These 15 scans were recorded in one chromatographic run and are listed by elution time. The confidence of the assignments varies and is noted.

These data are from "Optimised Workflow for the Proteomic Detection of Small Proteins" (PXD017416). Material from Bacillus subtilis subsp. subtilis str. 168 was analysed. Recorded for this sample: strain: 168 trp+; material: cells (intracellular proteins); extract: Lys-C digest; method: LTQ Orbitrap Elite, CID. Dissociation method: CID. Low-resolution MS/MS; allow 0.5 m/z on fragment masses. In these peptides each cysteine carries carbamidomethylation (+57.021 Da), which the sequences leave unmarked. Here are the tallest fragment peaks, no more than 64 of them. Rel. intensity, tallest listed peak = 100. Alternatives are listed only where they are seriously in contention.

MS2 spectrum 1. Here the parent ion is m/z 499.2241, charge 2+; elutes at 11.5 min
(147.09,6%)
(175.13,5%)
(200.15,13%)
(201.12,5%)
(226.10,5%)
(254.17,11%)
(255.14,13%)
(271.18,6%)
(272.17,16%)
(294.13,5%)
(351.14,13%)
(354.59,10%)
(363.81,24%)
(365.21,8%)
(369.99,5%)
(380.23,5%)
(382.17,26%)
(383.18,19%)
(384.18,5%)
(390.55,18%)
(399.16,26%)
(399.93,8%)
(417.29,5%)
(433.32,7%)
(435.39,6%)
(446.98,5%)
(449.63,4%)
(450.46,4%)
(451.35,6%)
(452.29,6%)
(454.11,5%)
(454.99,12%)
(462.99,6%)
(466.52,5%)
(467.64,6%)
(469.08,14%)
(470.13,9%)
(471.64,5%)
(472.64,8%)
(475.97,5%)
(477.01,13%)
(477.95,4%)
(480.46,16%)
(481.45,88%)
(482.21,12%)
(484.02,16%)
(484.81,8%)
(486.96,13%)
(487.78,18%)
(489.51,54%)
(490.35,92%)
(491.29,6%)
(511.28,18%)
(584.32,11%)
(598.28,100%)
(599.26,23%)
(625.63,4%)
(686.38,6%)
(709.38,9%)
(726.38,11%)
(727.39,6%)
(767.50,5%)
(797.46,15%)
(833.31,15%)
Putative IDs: {"EAAQSCGFK": "99%"}
Mods: only the fixed ones
Bond coverage: 7 of 8
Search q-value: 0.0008
Source protein: Aspartate aminotransferase (aspB, P53001)
Measured neutral mass: 996.434 Da
Matched peaks:
- 147.09: y1
- 201.12: b2
- 254.17: b3-H2O
- 272.17: b3
- 294.13: y2
- 351.14: y3
- 363.81: y6++
- 382.17: b4-H2O
- 399.16: y7++
- 490.35: precursor-H2O++
- 511.28: y4
- 598.28: y5
- 599.26: y5 iso1
- 686.38: b7-H2O
- 726.38: y6
- 727.39: y6 iso1
- 797.46: y7
- 833.31: b8-H2O

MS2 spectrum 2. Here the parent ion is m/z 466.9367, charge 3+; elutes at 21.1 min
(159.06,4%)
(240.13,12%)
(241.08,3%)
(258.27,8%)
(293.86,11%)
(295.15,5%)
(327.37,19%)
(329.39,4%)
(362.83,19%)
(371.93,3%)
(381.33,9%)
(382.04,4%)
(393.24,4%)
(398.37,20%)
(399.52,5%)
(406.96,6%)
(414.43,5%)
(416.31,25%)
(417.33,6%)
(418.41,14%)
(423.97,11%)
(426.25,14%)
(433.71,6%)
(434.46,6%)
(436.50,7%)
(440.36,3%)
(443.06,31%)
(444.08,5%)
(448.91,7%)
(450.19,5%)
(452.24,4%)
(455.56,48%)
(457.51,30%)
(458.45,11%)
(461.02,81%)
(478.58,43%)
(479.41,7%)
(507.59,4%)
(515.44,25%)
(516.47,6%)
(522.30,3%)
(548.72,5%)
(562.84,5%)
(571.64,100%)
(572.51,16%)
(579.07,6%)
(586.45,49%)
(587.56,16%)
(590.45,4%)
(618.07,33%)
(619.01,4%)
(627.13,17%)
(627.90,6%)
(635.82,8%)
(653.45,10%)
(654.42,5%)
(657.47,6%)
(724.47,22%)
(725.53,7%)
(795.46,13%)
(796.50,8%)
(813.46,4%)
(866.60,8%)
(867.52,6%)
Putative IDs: {"EQWARAAAVLRK": "99%"}
Mods: none
Bond coverage: 8 of 11
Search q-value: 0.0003
Source protein: Uncharacterized protein YqgQ (yqgQ, P54494)
Measured neutral mass: 1397.788 Da
Matched peaks:
- 159.06: imm. W
- 240.13: b2-H2O
- 293.86: y5++
- 329.39: y6++
- 362.83: b6-H2O++
- 371.93: b6++
- 381.33: y10+++
- 398.37: y3-H2O or b7-H2O++
- 416.31: y3
- 417.33: y3 iso1
- 426.25: b3-H2O
- 443.06: y8++ or b8++
- 461.02: precursor-H2O+++
- 478.58: y9++
- 515.44: y4
- 516.47: y4 iso1
- 571.64: y10++
- 586.45: y5
- 587.56: y5 iso1
- 618.07: b11-H2O++
- 627.13: b11++
- 635.82: y11++
- 653.45: b5-H2O
- 657.47: y6
- 724.47: b6-H2O
- 725.53: b6-H2O iso1
- 795.46: b7-H2O
- 796.50: b7-H2O iso1
- 813.46: b7

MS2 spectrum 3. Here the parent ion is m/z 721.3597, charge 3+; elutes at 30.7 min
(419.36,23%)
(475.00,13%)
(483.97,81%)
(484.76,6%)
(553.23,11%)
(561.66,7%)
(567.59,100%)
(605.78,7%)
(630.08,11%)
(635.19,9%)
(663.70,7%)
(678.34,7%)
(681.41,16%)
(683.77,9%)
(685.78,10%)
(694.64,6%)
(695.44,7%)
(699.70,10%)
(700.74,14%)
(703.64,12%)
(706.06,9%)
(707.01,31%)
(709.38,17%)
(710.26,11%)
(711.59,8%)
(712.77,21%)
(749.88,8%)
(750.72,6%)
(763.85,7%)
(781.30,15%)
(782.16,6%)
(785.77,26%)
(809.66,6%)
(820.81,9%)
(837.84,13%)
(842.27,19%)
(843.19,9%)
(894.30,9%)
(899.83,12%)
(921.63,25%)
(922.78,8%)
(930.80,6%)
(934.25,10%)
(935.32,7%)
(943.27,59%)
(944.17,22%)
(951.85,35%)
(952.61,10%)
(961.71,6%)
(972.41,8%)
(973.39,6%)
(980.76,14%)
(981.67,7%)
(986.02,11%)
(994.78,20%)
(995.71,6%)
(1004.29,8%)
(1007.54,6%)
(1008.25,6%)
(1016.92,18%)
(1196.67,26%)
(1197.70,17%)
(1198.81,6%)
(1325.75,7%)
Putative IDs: {"LFSDIATRYEERQGGYTR": "90%"}
Mods: none
Bond coverage: 9 of 17
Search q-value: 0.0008
Source protein: Large ribosomal subunit protein bL17 (rplQ, P20277)
Measured neutral mass: 2161.057 Da
Matched peaks:
- 419.36: y7++
- 483.97: y8++
- 553.23: y5
- 567.59: y14+++
- 605.78: y15+++
- 630.08: y10++
- 681.41: y6
- 951.85: y16++
- 994.78: b17++
- 1196.67: b10
- 1197.70: b10 iso1
- 1325.75: b11

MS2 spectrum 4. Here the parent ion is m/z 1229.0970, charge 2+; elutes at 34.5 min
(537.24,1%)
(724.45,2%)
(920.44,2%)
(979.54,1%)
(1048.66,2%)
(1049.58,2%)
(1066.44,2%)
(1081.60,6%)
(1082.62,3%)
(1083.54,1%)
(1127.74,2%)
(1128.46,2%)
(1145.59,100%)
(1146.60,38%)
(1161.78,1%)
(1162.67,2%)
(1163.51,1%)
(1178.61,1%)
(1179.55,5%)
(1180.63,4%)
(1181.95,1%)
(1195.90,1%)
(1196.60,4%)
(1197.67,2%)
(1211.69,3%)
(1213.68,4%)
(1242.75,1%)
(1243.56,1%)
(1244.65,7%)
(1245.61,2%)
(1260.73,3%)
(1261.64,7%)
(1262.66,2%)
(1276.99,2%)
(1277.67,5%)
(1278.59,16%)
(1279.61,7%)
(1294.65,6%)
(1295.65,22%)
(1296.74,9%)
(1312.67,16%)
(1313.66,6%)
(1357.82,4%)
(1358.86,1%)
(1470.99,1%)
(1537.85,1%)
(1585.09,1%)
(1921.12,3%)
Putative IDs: {"ANNNSGNSNNLLVPGAAQAIDQM(+15.99)K": "90%"}
Mods: oxidation on M23
Bond coverage: 5 of 23
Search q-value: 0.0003
Source protein: Small, acid-soluble spore protein A (sspA, P04831)
Measured neutral mass: 2456.179 Da
Matched peaks:
- 537.24: y4
- 920.44: y8
- 1145.59: y11
- 1146.60: y11 iso1
- 1196.60: b12-NH3
- 1197.67: b12-NH3 iso1
- 1213.68: b12
- 1244.65: y12
- 1245.61: y12 iso1
- 1294.65: b13-H2O
- 1295.65: b13-NH3
- 1296.74: b13-NH3 iso1
- 1312.67: b13
- 1313.66: b13 iso1
- 1357.82: y13
- 1358.86: y13 iso1
- 1537.85: b16
- 1921.12: b20

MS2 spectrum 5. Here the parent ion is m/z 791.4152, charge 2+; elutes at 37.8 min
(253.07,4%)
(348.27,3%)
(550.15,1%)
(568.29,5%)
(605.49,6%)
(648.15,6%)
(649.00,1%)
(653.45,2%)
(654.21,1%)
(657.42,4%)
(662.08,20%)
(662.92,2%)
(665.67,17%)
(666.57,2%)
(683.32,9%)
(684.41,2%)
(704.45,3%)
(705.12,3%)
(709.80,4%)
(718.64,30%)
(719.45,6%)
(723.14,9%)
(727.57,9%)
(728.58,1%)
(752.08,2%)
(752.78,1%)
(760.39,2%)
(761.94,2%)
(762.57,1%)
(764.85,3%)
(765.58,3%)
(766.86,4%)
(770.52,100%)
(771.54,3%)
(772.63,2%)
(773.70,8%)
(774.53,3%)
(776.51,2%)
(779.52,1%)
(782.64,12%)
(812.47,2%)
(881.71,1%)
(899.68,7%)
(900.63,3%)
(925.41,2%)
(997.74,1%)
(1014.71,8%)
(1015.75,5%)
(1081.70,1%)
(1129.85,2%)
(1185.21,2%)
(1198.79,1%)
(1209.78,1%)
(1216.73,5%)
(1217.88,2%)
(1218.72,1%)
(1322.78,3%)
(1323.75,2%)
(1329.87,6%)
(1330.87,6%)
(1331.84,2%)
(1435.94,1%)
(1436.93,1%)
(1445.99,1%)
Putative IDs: {"HDLSDDELRQLLK": "99%"}
Mods: none
Bond coverage: 10 of 12
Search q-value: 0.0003
Source protein: HTH-type transcriptional regulator GlnR (glnR, P37582)
Measured neutral mass: 1580.816 Da
Matched peaks:
- 253.07: b2
- 348.27: b3-H2O
- 568.29: b5
- 605.49: b10++
- 657.42: y5
- 662.08: b11++
- 665.67: y11++
- 683.32: b6
- 684.41: b6 iso1
- 718.64: b12++
- 723.14: y12++
- 770.52: y6
- 771.54: y6 iso1
- 782.64: precursor-H2O++
- 899.68: y7
- 900.63: y7 iso1
- 1014.71: y8
- 1015.75: y8 iso1
- 1216.73: y10
- 1217.88: y10 iso1
- 1322.78: b11
- 1323.75: b11 iso1
- 1329.87: y11
- 1330.87: y11 iso1

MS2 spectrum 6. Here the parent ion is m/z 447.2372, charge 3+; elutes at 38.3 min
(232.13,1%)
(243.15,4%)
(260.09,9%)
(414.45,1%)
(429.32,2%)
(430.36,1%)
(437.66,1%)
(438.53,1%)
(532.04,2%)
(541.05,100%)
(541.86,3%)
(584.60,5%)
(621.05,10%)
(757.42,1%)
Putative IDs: {"VCPLIHWTWK": "90%"}
Mods: only the fixed ones
Bond coverage: 3 of 9
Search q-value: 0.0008
Source protein: Adenosine 5'-phosphosulfate reductase 1 (cysH, P94498)
Measured neutral mass: 1338.690 Da
Matched peaks:
- 243.15: b2-NH3
- 260.09: b2
- 541.05: y8++
- 621.05: y9++
- 757.42: y5

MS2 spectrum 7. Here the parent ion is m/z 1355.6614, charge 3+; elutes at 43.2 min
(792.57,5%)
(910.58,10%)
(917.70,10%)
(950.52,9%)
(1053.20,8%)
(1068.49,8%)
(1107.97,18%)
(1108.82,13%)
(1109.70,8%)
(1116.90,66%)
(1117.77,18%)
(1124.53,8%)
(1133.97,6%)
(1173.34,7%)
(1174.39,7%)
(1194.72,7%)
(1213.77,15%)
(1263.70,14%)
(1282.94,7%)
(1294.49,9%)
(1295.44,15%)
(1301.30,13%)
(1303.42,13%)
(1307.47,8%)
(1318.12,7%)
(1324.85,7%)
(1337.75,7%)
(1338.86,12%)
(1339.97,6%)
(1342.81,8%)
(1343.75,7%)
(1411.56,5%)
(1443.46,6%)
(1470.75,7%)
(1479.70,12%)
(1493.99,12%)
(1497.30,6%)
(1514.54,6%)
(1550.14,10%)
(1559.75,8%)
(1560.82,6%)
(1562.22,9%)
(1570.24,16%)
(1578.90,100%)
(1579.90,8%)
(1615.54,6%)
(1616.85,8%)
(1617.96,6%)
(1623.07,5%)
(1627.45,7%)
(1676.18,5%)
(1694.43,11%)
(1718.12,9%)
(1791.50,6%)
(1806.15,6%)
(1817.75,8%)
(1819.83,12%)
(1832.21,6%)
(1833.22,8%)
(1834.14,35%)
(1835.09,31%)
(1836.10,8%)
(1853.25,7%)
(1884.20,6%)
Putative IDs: {"LANEGFYDGLTFHRVIPGFVSQGGCPHGTGTGGPGYTIK": "90%"}
Mods: only the fixed ones
Bond coverage: 14 of 38
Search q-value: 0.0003
Source protein: Peptidyl-prolyl cis-trans isomerase B (ppiB, P35137)
Measured neutral mass: 4063.962 Da
Matched peaks:
- 792.57: y8
- 910.58: b8
- 917.70: b16++
- 950.52: y10 or b9-NH3
- 1068.49: b19++ or y22++
- 1116.90: y23++
- 1173.34: y24++
- 1294.49: y37+++
- 1324.85: y14-H2O
- 1342.81: y14
- 1343.75: y14 iso1
- 1479.70: b27++
- 1550.14: y30++
- 1559.75: y16
- 1560.82: y16 iso1
- 1616.85: y17
- 1617.96: y17 iso1
- 1694.43: b33++
- 1819.83: y35++
- 1834.14: b16
- 1835.09: b16 iso1
- 1853.25: b36++
- 1884.20: y36++

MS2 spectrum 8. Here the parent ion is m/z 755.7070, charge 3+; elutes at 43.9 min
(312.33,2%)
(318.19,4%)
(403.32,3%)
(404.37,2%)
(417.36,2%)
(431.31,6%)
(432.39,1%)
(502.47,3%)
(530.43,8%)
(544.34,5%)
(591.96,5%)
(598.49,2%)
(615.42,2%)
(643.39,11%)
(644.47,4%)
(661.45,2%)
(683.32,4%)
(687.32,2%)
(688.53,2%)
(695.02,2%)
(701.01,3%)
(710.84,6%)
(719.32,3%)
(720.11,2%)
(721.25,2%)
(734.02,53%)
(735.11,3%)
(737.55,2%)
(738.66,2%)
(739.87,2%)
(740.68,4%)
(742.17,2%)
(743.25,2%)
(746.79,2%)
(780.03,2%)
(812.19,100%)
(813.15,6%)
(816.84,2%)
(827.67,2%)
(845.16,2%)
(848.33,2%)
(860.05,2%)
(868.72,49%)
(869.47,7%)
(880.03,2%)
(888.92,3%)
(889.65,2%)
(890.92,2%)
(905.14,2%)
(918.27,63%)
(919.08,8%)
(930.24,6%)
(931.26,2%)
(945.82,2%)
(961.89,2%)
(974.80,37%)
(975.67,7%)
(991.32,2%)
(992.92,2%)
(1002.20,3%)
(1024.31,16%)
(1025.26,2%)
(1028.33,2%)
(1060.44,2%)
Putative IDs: {"FAVIVLPGSNCDIDM(+15.99)YHAVK": "95%"}
Mods: oxidation on M15
Bond coverage: 6 of 19
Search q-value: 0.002
Source protein: Phosphoribosylformylglycinamidine synthase subunit PurQ (purQ, P12041)
Measured neutral mass: 2264.099 Da
Matched peaks:
- 318.19: b3
- 431.31: b4
- 432.39: b4 iso1
- 530.43: b5
- 643.39: b6
- 644.47: b6 iso1
- 740.68: b7
- 812.19: y14++
- 868.72: y15++
- 918.27: y16++
- 974.80: y17++
- 1024.31: y18++

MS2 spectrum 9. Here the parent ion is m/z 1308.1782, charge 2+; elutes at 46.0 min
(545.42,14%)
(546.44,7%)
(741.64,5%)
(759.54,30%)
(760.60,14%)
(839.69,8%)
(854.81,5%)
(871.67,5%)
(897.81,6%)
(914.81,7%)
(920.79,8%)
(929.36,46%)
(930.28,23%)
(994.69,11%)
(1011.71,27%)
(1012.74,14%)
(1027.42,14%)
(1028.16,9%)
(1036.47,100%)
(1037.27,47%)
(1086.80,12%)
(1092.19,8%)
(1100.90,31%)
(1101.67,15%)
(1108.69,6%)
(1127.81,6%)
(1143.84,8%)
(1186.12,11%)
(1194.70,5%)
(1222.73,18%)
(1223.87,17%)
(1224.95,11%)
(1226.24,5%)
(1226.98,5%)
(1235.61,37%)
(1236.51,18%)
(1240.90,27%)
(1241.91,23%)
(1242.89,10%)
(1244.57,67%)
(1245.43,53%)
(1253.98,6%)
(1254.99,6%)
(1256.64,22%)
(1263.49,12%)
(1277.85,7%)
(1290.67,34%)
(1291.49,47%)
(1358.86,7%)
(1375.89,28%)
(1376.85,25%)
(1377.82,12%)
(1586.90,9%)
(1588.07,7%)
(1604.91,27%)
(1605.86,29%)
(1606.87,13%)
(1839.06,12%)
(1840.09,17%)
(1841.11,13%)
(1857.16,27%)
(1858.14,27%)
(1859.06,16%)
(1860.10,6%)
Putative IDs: {"LRPFLLRDGGDCELVDVDEGIVK": "90%"}
Mods: only the fixed ones
Bond coverage: 8 of 22
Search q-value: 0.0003
Measured neutral mass: 2614.342 Da
Matched peaks:
- 545.42: y5
- 741.64: y7-H2O
- 759.54: y7
- 760.60: y7 iso1
- 871.67: b15++
- 929.36: b16++
- 994.69: b8-NH3
- 1011.71: b8
- 1012.74: b8 iso1
- 1036.47: b18++
- 1086.80: y10
- 1100.90: b19++
- 1108.69: b10-NH3
- 1222.73: b11-H2O
- 1235.61: b22++
- 1240.90: b11
- 1241.91: b11 iso1
- 1358.86: y12-NH3
- 1375.89: y12
- 1376.85: y12 iso1
- 1586.90: y15-H2O
- 1588.07: y15-H2O iso1
- 1604.91: y15
- 1605.86: y15 iso1
- 1839.06: b16-H2O
- 1840.09: b16-NH3
- 1841.11: b16-NH3 iso1
- 1857.16: b16
- 1858.14: b16 iso1

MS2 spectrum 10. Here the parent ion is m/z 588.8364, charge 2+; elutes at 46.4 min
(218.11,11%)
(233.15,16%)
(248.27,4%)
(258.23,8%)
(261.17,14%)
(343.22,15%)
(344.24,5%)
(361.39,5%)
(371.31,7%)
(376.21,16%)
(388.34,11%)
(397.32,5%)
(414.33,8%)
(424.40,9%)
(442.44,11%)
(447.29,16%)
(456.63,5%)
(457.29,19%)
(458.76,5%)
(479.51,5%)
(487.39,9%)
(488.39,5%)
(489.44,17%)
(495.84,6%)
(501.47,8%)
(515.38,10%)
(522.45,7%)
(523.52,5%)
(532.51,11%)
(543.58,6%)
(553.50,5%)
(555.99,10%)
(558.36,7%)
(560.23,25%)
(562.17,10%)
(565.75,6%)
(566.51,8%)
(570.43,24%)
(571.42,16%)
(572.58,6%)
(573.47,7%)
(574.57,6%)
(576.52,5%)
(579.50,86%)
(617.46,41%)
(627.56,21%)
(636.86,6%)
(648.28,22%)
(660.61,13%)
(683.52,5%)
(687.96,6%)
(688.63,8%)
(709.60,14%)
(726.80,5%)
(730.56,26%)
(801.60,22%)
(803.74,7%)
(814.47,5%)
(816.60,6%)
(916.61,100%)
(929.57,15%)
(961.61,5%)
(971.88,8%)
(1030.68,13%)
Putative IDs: {"FLDAIQQLTK": "99%"}
Mods: none
Bond coverage: 9 of 9
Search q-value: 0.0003
Source protein: SPbeta prophage-derived uncharacterized protein YonU (yonU, O31940)
Measured neutral mass: 1175.658 Da
Matched peaks:
- 233.15: a2
- 248.27: y2
- 261.17: b2
- 361.39: y3
- 376.21: b3
- 447.29: b4
- 489.44: y4
- 515.38: y9++
- 579.50: precursor-H2O++
- 617.46: y5
- 730.56: y6
- 801.60: y7
- 816.60: b7
- 916.61: y8
- 929.57: b8
- 1030.68: b9

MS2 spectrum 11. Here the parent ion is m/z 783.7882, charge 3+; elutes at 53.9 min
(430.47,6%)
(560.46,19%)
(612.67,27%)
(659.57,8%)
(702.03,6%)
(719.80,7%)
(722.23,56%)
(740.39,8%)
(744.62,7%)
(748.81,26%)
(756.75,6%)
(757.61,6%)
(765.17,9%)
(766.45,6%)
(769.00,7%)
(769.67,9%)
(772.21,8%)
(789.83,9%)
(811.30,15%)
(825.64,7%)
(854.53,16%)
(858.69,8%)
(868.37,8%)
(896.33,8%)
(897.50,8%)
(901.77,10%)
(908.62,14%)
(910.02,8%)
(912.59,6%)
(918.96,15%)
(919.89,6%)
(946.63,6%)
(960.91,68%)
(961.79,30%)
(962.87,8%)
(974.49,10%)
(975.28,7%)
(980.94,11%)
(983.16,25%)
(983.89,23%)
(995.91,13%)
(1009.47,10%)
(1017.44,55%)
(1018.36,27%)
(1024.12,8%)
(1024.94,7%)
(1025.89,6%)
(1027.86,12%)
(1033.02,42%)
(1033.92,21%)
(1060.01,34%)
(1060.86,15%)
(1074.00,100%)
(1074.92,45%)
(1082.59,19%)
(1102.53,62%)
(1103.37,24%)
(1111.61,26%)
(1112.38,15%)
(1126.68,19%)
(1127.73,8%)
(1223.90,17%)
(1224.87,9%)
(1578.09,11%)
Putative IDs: {"GEVVEELRLTPVAARLGELLGK": "99%"}
Mods: none
Bond coverage: 14 of 21
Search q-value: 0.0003
Source protein: Phosphoglycerate kinase (pgk, P40924)
Measured neutral mass: 2348.343 Da
Matched peaks:
- 430.47: y4
- 612.67: y12++ or b11++
- 719.80: y14++
- 722.23: y20+++
- 765.17: y21+++
- 811.30: b15++
- 854.53: y16++
- 858.69: b16-H2O++
- 896.33: b17++
- 912.59: b8
- 918.96: y17++
- 960.91: b18++
- 983.16: y18++
- 1017.44: b19++
- 1027.86: y10
- 1033.02: y19++
- 1074.00: b20++
- 1082.59: y20++
- 1102.53: b21++
- 1126.68: b10 or y11
- 1223.90: y12 or b11

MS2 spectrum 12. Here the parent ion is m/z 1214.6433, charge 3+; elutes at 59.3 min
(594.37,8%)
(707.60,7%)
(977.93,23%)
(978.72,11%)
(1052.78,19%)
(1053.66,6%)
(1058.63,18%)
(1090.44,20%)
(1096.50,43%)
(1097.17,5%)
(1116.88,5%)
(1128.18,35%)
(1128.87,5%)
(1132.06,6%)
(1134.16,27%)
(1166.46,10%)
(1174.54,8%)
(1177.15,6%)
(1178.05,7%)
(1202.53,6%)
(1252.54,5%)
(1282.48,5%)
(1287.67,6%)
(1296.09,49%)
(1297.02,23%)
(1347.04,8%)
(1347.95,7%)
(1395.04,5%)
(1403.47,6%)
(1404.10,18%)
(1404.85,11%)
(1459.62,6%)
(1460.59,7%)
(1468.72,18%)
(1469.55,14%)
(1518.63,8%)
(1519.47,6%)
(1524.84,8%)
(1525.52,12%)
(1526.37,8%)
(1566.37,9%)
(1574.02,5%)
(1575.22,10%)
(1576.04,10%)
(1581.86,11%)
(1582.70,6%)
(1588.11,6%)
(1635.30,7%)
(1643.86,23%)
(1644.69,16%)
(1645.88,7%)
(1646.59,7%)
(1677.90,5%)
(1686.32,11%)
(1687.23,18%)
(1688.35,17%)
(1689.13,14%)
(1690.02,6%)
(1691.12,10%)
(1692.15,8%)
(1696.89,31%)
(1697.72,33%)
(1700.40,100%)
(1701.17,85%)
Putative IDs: {"IHTELIETDSTGLYDALREQVSRFSGGPVIIPK": "90%"}
Mods: none
Bond coverage: 10 of 32
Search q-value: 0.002
Source protein: Lactate utilization protein C (lutC, O32259)
Measured neutral mass: 3640.908 Da
Matched peaks:
- 594.37: b5
- 707.60: b6
- 977.93: y18++
- 1052.78: b9
- 1053.66: b9 iso1
- 1058.63: b29+++
- 1116.88: y20++
- 1252.54: y23++
- 1296.09: y24++
- 1395.04: y26-H2O++
- 1404.10: y26++
- 1459.62: y27-H2O++
- 1460.59: b26++
- 1468.72: y27++
- 1574.02: b14
- 1691.12: b31-H2O++

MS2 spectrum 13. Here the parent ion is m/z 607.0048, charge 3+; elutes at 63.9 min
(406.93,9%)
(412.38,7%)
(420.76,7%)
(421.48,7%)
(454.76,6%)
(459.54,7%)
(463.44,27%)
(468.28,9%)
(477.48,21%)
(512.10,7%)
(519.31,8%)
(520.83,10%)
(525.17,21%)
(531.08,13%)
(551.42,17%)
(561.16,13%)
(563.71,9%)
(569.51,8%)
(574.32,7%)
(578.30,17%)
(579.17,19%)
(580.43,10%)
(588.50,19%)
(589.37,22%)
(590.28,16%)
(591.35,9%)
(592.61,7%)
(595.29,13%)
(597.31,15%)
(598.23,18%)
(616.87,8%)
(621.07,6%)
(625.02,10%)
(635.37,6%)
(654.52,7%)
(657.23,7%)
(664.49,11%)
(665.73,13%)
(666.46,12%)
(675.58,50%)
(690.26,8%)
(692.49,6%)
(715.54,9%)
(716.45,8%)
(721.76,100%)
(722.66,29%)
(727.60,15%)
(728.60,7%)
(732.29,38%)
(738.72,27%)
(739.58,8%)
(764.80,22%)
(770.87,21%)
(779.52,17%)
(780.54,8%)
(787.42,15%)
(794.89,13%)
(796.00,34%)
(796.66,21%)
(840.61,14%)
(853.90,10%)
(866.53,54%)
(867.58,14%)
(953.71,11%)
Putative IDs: {"LDQLTRLLSDIEAFGK": "50%", "IDQLTRLLSDIEAFGK": "50%"}
Mass alone cannot separate the I and L versions.
Measured neutral mass: 1817.993 Da
Matched peaks, taking the likeliest candidate:
- 477.48: b8++
- 520.83: b9++
- 551.42: y5
- 625.02: y11++
- 664.49: y6
- 675.58: y12++
- 727.60: b6
- 728.60: b6 iso1
- 732.29: y13++
- 779.52: y7
- 780.54: y7 iso1
- 796.00: y14++
- 840.61: b7
- 853.90: y15++
- 866.53: y8
- 867.58: y8 iso1
- 953.71: b8

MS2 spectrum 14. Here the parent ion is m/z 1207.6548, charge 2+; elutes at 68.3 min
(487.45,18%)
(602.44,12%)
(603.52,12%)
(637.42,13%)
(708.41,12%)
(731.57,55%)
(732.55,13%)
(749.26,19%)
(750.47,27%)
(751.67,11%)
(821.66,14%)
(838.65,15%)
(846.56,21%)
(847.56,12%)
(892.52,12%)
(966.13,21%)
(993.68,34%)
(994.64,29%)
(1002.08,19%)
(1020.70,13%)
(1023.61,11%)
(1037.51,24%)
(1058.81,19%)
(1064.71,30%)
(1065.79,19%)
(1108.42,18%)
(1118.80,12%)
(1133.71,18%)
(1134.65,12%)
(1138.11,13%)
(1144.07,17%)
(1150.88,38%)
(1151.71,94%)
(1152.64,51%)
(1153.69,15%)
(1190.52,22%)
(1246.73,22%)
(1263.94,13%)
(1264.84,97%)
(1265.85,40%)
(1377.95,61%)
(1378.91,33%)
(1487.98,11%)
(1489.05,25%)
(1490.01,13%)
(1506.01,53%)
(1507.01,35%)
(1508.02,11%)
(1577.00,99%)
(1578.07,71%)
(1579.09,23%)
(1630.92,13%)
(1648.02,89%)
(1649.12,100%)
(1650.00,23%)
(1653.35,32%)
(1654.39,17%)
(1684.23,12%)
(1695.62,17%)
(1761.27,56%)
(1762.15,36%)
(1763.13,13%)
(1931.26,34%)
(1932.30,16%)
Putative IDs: {"AGAVNAGLLAAQILSAFDEDLARK": "99%"}
Mods: none
Bond coverage: 17 of 23
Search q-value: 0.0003
Source protein: N5-carboxyaminoimidazole ribonucleotide mutase (purE, P12044)
Measured neutral mass: 2413.295 Da
Matched peaks:
- 487.45: y4
- 602.44: y5
- 637.42: b8-NH3
- 731.57: y6
- 732.55: y6 iso1
- 750.47: b9-NH3
- 751.67: b9-NH3 iso1
- 821.66: b10-NH3
- 838.65: b10
- 846.56: y7
- 847.56: y7 iso1
- 892.52: b11-NH3
- 966.13: y18++
- 993.68: y8
- 1020.70: b12-NH3
- 1058.81: y20++
- 1064.71: y9
- 1065.79: y9 iso1
- 1108.42: y21++
- 1133.71: y10-H2O or b13-NH3
- 1144.07: y22++
- 1150.88: b13
- 1151.71: y10
- 1152.64: y10 iso1
- 1263.94: b14
- 1264.84: y11
- 1265.85: y11 iso1
- 1377.95: y12
- 1378.91: y12 iso1
- 1487.98: y13-H2O
- 1506.01: y13
- 1507.01: y13 iso1
- 1577.00: y14
- 1578.07: y14 iso1
- 1630.92: y15-NH3
- 1648.02: y15
- 1649.12: y15 iso1
- 1761.27: y16
- 1762.15: y16 iso1
- 1931.26: y18
- 1932.30: y18 iso1

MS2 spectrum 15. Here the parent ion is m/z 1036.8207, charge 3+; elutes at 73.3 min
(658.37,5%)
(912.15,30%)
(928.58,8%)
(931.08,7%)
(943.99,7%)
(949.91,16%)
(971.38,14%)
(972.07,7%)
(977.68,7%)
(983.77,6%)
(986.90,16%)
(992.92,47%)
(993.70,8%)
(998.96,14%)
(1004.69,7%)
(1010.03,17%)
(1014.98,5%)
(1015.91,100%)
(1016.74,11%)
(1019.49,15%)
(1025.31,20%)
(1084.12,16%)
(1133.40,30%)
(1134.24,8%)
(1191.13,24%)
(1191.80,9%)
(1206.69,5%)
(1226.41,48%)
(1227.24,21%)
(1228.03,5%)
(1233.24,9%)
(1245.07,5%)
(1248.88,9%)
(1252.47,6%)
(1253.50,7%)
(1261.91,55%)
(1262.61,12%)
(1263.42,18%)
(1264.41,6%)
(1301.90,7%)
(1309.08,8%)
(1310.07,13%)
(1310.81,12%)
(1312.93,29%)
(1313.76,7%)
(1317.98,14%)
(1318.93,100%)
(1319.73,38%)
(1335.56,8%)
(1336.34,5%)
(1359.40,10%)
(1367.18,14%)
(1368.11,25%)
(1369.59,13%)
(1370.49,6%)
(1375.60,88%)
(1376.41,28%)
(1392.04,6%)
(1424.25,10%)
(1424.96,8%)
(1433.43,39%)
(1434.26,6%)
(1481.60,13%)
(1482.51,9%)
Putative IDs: {"M(+15.99)PDLNAADVEAAMRMVEGTARSMGIVIED": "90%"}
Mods: oxidation on M1
Bond coverage: 13 of 28
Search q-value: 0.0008
Source protein: Large ribosomal subunit protein uL11 (rplK, Q06796)
Measured neutral mass: 3107.440 Da
Matched peaks:
- 658.37: b6
- 931.08: b17++
- 983.77: y18++
- 992.92: b28+++
- 1010.03: b19++ or y19-H2O++
- 1019.49: y9
- 1133.40: y21++
- 1191.80: y11
- 1226.41: y23++
- 1261.91: y24++
- 1317.98: b25++
- 1318.93: y25++
- 1367.18: b26++
- 1375.60: y26++
- 1481.60: y28++